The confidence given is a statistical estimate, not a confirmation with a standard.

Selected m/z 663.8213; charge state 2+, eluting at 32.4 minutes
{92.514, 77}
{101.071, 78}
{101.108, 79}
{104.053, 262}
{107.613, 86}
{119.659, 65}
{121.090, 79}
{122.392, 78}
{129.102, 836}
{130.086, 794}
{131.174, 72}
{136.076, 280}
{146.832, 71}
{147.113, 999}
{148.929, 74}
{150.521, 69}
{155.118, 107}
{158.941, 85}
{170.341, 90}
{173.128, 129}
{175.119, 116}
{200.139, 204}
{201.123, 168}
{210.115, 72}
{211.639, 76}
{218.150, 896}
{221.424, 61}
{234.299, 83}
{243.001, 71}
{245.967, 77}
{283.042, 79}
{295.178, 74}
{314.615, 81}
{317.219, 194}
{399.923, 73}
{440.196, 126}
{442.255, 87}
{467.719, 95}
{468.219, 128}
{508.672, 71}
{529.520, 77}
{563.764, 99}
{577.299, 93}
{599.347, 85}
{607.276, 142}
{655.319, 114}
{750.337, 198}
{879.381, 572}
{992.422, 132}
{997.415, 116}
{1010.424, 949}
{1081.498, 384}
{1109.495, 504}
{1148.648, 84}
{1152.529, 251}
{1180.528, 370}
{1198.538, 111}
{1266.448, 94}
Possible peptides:
- LSYDRDEMVAK 0.99
Modifications: none
Chemical formula: C56H91N15O20S
Monoisotopic mass: 1325.6286 Da
Explained intensity: 75%
Source protein: Transaldolase (TALDO1, A0A671TRA6)
Position in protein: 112-122
Species: Sparus aurata
Precursor neutral mass: 1325.628 Da
Order not shown by the fragments: Y3-D6
Peak annotations: 147.11 y(1); 218.15 y(2); 317.22 y(3); 577.30 y(5); 563.76 y(9)²⁺; 607.28 y(10)²⁺; 201.12 b(2); 750.34 b(6); 879.38 b(7); 440.20 b(7)²⁺; 1010.42 b(8); 1109.50 b(9); 1180.53 b(10); 129.10 y(1)-H2O; 130.09 y(1)-NH3; 200.14 y(2)-H2O; 992.42 b(8)-H2O; 173.13 a(2); 1081.50 a(9); 1152.53 a(10); 101.11 K immonium; 104.05 M immonium; 136.08 Y immonium

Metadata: Organism(s): Sparus aurata. The sample: material: liver; trial: hypoxia; time: 48 h. The digestion used trypsin. Acquired on Q Exactive.